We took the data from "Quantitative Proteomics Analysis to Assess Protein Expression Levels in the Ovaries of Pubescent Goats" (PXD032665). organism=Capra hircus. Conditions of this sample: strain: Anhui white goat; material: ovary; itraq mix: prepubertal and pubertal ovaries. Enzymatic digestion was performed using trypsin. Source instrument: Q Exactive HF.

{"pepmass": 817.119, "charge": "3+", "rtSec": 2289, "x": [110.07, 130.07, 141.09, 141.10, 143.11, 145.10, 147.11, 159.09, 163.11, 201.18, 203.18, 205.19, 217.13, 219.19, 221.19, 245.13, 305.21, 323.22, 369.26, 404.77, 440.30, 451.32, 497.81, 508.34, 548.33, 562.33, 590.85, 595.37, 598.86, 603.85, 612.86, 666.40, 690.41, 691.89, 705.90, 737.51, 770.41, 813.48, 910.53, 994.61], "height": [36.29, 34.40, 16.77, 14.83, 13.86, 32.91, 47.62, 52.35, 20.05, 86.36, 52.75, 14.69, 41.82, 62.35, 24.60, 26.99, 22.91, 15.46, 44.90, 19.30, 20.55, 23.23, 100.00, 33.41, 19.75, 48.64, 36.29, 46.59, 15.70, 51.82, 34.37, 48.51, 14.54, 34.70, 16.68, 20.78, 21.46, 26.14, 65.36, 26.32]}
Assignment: [iTRAQ8plex]-K[iTRAQ8plex]AADETWEPFASGK[iTRAQ8plex]
Probability: 99%
Not ruled out: none close
Calculated monoisotopic mass: 2448.3417 Da
Cleavages seen: 13 of 13
Order not shown by the fragments: none
Interpreted peaks: 451.32 y1; 508.34 y2; 595.37 y3; 666.40 y4; 813.48 y5; 910.53 y6; 737.51 b1; 369.26 b1++; 404.77 b2++; 440.30 b3++; 994.61 b4; 497.81 b4++; 562.33 b5++; 612.86 b6++; 705.90 b7++; 770.41 b8++; 603.85 b6-H2O++; 217.13 int(PF-CO); 245.13 int(PF); 159.09 immonium W; 305.21 whole tag